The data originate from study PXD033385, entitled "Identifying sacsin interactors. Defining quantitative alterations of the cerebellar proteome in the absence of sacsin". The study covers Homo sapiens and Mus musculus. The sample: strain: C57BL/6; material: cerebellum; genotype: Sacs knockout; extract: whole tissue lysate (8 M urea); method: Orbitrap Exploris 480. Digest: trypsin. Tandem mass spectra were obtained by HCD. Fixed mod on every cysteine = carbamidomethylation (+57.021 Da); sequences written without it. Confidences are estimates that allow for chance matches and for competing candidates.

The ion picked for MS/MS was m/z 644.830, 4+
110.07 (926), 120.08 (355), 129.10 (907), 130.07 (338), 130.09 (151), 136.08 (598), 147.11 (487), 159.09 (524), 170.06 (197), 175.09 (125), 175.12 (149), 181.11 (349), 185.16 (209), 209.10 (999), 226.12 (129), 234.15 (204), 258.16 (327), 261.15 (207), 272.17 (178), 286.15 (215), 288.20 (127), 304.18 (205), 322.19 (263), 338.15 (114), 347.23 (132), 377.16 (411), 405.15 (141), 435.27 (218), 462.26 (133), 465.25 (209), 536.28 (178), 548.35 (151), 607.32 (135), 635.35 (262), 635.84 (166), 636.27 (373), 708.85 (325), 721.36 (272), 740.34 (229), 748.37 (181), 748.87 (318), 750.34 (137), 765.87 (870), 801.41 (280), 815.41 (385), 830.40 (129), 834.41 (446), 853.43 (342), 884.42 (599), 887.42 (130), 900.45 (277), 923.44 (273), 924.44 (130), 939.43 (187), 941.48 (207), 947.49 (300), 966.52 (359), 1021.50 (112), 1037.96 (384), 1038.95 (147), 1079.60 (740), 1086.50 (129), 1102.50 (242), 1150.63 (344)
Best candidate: RGFSEEQLRQGQNVIGLQMGSNK
Certainty: 0.90
Also possible: none close
Modified residues: none
Formula: C107H178N36O36S
Monoisotopic mass: 2575.2925 Da
Share of listed intensity explained: 26%
Bonds covered: 7 of 22
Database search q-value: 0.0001
Stretches of unproven order: R1-Q12, L17-S21
What each peak is:
* 147.11 = y1
* 261.15 = y2
* 834.41 = y8
* 947.49 = y9
* 708.85 = b12(2+)
* 765.87 = b13(2+)
* 815.41 = b14(2+)
* 900.45 = b16(2+)
* 129.10 = y1-18
* 130.09 = y1-17
* 465.25 = y9-18(2+)
* 635.84 = y12-18(2+)
* 120.08 = imm. F
Likely co-fragmented peptide: HALIIYDDLSK (2+), giving b2 209.10, y2 234.15, y3 347.23, y4 462.26, b5 548.35, y6 740.34, y7 853.43, y8 966.52, y9 1079.60, y10 1150.63